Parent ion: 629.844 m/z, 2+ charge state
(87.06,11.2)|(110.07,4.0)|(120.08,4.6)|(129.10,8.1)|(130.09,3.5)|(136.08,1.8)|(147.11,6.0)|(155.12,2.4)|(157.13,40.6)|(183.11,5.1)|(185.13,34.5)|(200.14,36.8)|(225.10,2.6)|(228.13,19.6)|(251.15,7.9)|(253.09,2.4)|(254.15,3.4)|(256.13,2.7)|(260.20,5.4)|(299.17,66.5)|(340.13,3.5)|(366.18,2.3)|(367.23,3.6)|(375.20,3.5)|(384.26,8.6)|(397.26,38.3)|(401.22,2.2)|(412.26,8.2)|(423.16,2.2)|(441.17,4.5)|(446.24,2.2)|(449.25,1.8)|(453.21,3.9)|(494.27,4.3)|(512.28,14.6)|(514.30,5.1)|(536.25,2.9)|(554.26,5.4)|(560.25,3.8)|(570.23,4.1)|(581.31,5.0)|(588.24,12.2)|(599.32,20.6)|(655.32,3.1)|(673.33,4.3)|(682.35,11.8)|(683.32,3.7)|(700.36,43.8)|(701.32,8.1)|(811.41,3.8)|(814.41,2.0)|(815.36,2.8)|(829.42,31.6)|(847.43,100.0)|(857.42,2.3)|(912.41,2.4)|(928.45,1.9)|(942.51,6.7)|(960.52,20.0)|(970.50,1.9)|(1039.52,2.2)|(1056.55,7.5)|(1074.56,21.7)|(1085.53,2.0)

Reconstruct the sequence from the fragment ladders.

The precursor sits at m/z 629.844 with charge 2+, so the neutral mass is 1257.673 Da.

y fragments, read from the C-terminus, starting with one water and one proton (19.018):
y1 147.11: +128.09 = K
y2 260.20: +113.09 = L/I
y3 397.26: +137.06 = H
y4 512.28: +115.02 = maybe D
y5 599.32: +87.04 = S
y6 700.36: +101.04 = T
y7 847.43: +147.07 = F
y8 960.52: +113.09 = L/I
y9 1074.56: +114.04 = N
Subtracting the last y ion from MH+: 184.12 = a gap, perhaps A + L/I

Stepping through the b ions from the N-terminus, beginning from a proton (1.007):
b2 185.13: +184.12 = a gap, perhaps A + L/I
b3 299.17: +114.04 = N
b4 412.26: +113.09 = L/I

Result: [184.12]NLFTS[115.02]HLK, incomplete where a mass is shown. Mass does not tell L from I, so L stands for either.

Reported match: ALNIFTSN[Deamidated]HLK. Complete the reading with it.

Gap 184.12 -> AL (184.121)
Gap 115.02 -> N[Deamidated] (115.027)
The peptide's calculated mass is 1257.672 Da.

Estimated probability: 99%
Fragment ions: immonium N (87.06); immonium H (110.07); immonium F (120.08); y1-H2O (129.10); y1-NH3 (130.09); y1 (147.11); a2 (157.13); b2 (185.13); LN-CO internal (200.14); N[Deamidated]H-CO internal (225.10); LN internal (228.13); HL internal (251.15); N[Deamidated]H internal (253.09); y2 (260.20); b3 (299.17); SN[Deamidated]H internal (340.13); N[Deamidated]HL internal (366.18); NIF internal (375.20); a4 (384.26); y3 (397.26); b4 (412.26); TSN[Deamidated]H internal (441.17); SN[Deamidated]HL internal (453.21); y4-H2O (494.27); y4 (512.28); y5-H2O (581.31); y5 (599.32); y6-H2O (682.35); y6 (700.36); y7-H2O (829.42); y7 (847.43); y8-H2O (942.51); y8 (960.52); y9-H2O (1056.55); y9 (1074.56)